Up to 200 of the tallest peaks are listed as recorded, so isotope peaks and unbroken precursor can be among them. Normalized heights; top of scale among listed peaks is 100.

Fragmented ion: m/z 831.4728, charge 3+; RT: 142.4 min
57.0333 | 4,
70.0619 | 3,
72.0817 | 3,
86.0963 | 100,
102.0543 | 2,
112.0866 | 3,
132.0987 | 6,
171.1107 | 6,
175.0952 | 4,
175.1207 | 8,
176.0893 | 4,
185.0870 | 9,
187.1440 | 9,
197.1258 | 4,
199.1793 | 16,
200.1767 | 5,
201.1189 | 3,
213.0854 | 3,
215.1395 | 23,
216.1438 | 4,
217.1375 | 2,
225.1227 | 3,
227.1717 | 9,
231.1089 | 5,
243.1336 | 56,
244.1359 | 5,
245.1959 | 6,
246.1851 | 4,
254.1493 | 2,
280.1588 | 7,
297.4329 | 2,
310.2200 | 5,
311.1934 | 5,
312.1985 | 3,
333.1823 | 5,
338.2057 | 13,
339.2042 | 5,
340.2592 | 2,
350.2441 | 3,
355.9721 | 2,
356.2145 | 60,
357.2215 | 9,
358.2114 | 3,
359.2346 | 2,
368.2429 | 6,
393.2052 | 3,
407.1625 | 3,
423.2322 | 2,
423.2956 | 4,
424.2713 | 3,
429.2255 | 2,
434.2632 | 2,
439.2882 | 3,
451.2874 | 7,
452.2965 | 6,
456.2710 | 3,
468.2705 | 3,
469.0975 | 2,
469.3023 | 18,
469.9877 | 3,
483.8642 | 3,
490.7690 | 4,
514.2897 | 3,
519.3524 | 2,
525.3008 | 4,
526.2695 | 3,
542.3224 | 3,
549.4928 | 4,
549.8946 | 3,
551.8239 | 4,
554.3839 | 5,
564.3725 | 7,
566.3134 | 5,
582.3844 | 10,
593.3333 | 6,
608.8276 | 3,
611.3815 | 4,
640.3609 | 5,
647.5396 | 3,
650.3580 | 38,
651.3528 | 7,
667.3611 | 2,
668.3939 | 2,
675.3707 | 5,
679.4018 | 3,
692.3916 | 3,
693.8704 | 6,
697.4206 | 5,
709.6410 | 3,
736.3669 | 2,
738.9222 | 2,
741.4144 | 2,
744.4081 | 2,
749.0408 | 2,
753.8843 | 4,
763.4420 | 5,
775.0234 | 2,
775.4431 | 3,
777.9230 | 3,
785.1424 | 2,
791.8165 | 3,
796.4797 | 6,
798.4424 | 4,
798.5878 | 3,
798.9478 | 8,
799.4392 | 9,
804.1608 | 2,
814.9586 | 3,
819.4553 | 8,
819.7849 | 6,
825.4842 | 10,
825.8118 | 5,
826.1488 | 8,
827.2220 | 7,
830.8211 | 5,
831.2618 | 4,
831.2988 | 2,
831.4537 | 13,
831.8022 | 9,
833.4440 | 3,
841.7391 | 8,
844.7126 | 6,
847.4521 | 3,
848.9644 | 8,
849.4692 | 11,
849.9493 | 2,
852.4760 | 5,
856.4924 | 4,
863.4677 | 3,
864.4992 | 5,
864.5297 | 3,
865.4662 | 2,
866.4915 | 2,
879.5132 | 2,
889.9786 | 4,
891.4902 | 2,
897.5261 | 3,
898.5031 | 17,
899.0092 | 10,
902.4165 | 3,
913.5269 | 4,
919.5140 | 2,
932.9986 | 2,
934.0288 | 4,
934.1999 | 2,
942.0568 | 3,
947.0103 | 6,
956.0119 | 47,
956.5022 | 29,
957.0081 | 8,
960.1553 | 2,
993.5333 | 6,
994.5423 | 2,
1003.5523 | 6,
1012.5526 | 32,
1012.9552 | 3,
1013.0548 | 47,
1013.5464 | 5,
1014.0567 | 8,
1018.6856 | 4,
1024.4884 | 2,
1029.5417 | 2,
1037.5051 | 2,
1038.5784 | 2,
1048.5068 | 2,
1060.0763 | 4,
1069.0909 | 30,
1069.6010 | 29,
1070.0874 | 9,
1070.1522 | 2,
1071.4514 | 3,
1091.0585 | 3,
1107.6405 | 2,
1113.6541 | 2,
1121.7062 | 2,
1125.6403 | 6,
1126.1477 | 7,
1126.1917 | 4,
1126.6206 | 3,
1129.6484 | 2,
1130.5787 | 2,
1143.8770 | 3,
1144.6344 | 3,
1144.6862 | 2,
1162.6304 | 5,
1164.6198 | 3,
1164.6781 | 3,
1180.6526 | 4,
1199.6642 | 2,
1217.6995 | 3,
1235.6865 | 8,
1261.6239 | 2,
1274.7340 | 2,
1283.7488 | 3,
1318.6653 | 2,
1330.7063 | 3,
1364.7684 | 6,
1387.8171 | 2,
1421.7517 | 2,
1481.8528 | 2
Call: ELLLLDVTPLSLGIETLGGIFTR with a sodium ion in place of a proton (+21.982 Da); the site is not settled
Conf.: fairly high, 90%
Protein: Heat shock 70 kDa protein, mitochondrial (L484_014800, W9SKK5)
Residues: 426-448
Precursor neutral mass: 2491.397 Da
Peaks accounted for: 72.08: immonium V; 86.10: immonium L/I; 102.05: a1; 112.09: immonium R-NH3; 171.11: internal LG; 175.12: y1; 215.14: a2; 216.14: a2 isotope; 225.12: b2-H2O; 243.13: b2; 244.14: b2 isotope; 338.21: b3-H2O; 340.26: internal LLL; 356.21: b3; 357.22: b3 isotope; 423.23: y3; 451.29: b4-H2O; 469.30: b4; 564.37: b5-H2O; 582.38: b5; 593.33: y5; 650.36: y6; 679.40: b6-H2O; 697.42: b6; 741.41: y14-NH3++; 763.44: y7; 796.48: b7; 798.44: y15++; 798.95: y15++ isotope; 847.45: y8-NH3; 848.96: y16++; 849.47: y16++ isotope; 864.50: y8; 879.51: b8-H2O; 889.98: y17-NH3++; 897.53: b8; 898.50: y17++; 899.01: y17++ isotope; 947.01: y18-H2O++; 956.01: y18++; 1003.55: y19-H2O++; 1012.55: y19++; 1013.05: y19++ isotope; 1060.08: y20-H2O++; 1069.09: y20++; 1069.60: y20++ isotope; 1125.64: y21++; 1126.15: y21++ isotope

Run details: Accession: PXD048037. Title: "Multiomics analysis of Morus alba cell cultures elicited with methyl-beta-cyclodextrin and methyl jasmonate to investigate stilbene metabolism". Species of origin: Morus alba. Cleaved with trypsin. Measured on 6550 iFunnel Q-TOF LC/MS (CID).